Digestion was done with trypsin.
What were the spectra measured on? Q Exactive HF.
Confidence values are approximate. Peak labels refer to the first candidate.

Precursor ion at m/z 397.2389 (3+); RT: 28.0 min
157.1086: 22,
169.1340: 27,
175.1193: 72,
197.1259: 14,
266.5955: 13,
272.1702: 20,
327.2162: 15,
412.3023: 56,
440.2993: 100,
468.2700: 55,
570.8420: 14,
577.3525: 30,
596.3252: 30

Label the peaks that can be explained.
- 440.2993: b4
- 175.1193: y1
- 412.3023: a4
- 468.2700: y4-NH3
- 577.3525: b5
- 596.3252: y5-NH3
- 157.1086: y1-H2O
- 272.1702: y2
- 327.2162: b3

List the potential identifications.
RVALHQGRPR
Estimated probability: 99%

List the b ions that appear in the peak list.
b3, b4 and b5.